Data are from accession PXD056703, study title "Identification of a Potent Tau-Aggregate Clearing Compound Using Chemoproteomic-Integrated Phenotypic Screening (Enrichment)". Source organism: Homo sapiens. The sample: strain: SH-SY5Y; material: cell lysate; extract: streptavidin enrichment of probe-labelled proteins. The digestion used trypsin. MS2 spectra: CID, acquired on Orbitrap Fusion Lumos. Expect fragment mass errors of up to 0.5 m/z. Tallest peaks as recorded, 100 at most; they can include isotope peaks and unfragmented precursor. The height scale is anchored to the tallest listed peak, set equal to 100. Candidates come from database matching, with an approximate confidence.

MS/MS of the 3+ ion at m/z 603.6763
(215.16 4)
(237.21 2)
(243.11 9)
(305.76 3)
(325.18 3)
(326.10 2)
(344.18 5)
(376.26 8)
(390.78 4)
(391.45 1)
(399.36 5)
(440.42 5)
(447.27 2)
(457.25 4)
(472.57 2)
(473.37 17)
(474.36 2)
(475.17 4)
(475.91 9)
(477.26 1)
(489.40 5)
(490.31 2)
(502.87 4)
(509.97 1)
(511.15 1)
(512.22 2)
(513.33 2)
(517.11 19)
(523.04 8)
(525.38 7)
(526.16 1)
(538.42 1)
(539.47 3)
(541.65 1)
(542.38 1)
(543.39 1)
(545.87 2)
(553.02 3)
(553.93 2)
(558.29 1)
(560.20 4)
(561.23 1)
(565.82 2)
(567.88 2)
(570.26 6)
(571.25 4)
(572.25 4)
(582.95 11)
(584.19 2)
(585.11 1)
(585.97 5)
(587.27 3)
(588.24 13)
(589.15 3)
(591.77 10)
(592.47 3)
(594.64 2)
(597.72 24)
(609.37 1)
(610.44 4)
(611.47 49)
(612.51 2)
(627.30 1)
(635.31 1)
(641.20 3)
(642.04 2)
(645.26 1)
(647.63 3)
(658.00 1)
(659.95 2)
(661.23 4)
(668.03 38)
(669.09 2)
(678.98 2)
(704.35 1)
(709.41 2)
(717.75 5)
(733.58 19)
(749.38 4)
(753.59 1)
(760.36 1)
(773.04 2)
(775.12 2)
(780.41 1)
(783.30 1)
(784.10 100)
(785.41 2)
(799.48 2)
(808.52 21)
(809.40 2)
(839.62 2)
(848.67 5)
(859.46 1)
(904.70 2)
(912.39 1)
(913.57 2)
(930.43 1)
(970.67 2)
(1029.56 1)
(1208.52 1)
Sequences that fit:
1) IETMLGDVAVAVHPK[+229.1629] (secure)
Modifications: a TMT 6/10/11-plex tag on K15
Calculated monoisotopic mass: 1808.0069 Da
Error: +0.1 ppm
Bonds covered: 13 of 14
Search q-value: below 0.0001
Source protein: Valine--tRNA ligase (VARS1, P26640)
Organism: Homo sapiens
Precursor neutral mass: 1808.007 Da
Order not shown by the fragments: A11-V12
Fragment ions:
a2: 215.16
b2: 243.11
y3^2+: 305.76
b3: 344.18
y1: 376.26
y5^2+: 390.78
y6^2+: 440.42
y2: 473.37
y2 iso1: 474.36
b4: 475.17
y7^2+: 475.91
y13-H2O^3+ or y8-NH3^2+: 517.11
y13^3+: 523.04
y8^2+: 525.38
b5-H2O: 570.26
y9^2+: 582.95
b5: 588.24
b5 iso1: 589.15
b12-H2O^2+ or b12-NH3^2+: 591.77
precursor-H2O^3+: 597.72
y3: 610.44
y10^2+: 611.47
y11^2+: 668.03
y12^2+: 733.58
y13^2+: 784.10
y14^2+: 848.67